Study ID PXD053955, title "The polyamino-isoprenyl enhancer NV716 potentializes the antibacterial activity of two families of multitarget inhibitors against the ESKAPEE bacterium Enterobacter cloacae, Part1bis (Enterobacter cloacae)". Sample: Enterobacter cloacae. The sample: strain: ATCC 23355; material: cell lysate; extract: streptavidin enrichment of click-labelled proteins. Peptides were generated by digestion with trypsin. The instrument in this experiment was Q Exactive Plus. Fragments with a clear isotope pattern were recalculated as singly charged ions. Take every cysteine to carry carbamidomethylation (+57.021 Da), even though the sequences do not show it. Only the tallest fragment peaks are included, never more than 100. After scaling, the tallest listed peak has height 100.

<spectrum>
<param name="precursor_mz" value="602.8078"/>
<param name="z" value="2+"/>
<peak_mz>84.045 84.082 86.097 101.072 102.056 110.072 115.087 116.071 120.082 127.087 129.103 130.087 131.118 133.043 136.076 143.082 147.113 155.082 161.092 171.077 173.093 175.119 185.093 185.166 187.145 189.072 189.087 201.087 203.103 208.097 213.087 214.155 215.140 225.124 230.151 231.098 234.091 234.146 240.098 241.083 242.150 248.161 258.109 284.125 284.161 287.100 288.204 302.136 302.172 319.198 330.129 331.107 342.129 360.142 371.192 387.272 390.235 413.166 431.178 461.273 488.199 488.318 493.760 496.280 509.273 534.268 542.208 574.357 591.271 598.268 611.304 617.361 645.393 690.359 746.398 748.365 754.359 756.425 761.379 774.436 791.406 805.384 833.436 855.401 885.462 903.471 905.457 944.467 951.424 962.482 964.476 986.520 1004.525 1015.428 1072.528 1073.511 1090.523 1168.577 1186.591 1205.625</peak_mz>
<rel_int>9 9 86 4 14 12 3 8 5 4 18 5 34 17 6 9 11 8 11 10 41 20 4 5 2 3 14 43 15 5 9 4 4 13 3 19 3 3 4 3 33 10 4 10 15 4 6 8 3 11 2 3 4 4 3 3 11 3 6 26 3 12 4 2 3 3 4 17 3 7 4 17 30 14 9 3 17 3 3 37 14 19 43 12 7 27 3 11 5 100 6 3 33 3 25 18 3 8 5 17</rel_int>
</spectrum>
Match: AETEEAIAAATK
Posterior probability: 0.99
Calculated mass: 1203.5983 Da | Matched intensity: 41% | Neutral mass: 1203.601 Da | Order not shown by the fragments: A1-E2
What each peak is: 84.045 -> E-H2O immonium; 84.082 -> K-NH3 immonium; 86.097 -> L/I immonium; 102.056 -> E immonium; 129.103 -> y1-H2O; 130.087 -> y1-NH3; 147.113 -> y1; 173.093 -> a2; 201.087 -> b2; 230.151 -> y2-H2O; 248.161 -> y2; 284.125 -> b3-H2O; 302.136 -> b3; 302.172 -> y3-NH3; 319.198 -> y3; 330.129 -> internal-EEA; 342.129 -> internal-ETE-H2O; 360.142 -> internal-ETE; 390.235 -> y4; 413.166 -> b4-H2O; 431.178 -> b4; 461.273 -> y5; 493.760 -> y10-H2O++; 542.208 -> b5-H2O; 574.357 -> y6; 645.393 -> y7; 756.425 -> y8-H2O; 774.436 -> y8; 885.462 -> y9-H2O; 903.471 -> y9; 986.520 -> y10-H2O; 1004.525 -> y10